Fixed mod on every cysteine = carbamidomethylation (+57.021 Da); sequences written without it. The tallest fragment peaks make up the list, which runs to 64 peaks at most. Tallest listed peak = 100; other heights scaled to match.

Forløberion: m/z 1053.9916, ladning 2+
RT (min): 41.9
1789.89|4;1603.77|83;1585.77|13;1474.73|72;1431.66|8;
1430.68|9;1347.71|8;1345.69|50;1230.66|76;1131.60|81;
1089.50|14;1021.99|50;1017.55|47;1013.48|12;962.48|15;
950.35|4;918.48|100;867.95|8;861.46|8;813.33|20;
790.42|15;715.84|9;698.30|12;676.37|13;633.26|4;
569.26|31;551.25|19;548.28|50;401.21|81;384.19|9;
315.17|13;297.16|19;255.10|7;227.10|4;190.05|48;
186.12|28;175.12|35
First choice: (ac)-M(ox)EGKEEDVNVGANKFPER (99%)
Mods: acetylation on the N-terminus and oxidation on M1; Calculated monoisotopic mass: 2105.9688 Da; Precursor error: -0.1 ppm; Intensity explained: 90%; Backbone bonds with an ion: 14 of 17; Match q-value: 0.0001; Source protein: Probable aquaporin PIP1-5 (PIP1-5, Q8LAA6); Position in protein: 1-18; Taxon: Arabidopsis thaliana; Precursor neutral mass: 2105.969 Da
Identified fragments:
y1 175.12
y3 401.21
y4 548.28
y5 676.37
y6 790.42
y7 861.46
y8 918.48
y9 1017.55
y10 1131.60
y11 1230.66
y12 1345.69
y13 1474.73
y14 1603.77
b1 190.05
b5 633.26
y3-NH3 384.19
y14-H2O 1585.77
b2-CH4SO 255.10
b5-CH4SO 569.26
b6-CH4SO 698.30
b7-CH4SO 813.33
precursor-CH4SO 2+ 1021.99
internal-GK 186.12
internal-PE 227.10
internal-EGK-H2O 297.16
internal-EGK 315.17

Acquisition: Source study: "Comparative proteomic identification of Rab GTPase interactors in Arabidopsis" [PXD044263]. organism=Arabidopsis thaliana. Sample details: strain: Col-0; material: roots; treatment: naphthyl acetic acid; dose: 5 µM; time: 3 days after treatment (17 days growth); medium: 0.3x Murashige and Skoog, 1% sucrose, liquid; extract: anti-GFP co-immunoprecipitation of crosslinked microsomes. Enzyme: trypsin. Data acquired on Q Exactive.